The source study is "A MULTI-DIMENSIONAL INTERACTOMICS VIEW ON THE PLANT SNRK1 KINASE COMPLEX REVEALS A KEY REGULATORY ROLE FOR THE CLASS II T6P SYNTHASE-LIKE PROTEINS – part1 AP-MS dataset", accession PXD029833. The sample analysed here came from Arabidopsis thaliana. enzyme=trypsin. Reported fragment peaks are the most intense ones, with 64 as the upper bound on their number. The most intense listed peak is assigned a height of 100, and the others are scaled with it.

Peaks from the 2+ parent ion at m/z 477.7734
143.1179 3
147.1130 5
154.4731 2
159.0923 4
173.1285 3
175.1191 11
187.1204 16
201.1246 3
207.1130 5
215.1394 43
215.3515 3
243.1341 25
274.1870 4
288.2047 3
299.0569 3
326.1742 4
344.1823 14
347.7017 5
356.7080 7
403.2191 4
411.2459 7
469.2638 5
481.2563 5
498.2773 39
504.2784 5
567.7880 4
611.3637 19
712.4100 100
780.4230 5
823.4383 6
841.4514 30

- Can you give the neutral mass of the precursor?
  Using (m/z − 1.00728) × 2, the mass is 953.532 Da.

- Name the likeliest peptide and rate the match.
  LETLSHVR
P(correct): 99%
Not ruled out: none close

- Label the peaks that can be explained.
  m/z 175.12: y1
m/z 274.19: y2
m/z 411.25: y3
m/z 498.28: y4
m/z 611.36: y5
m/z 712.41: y6
m/z 356.71: y6++
m/z 841.45: y7
m/z 243.13: b2
m/z 344.18: b3
m/z 780.42: b7
m/z 481.26: y4-NH3
m/z 347.70: y6-H2O++
m/z 823.44: y7-H2O
m/z 326.17: b3-H2O
m/z 215.14: a2
m/z 173.13: int. LS-CO
m/z 201.12: int. LS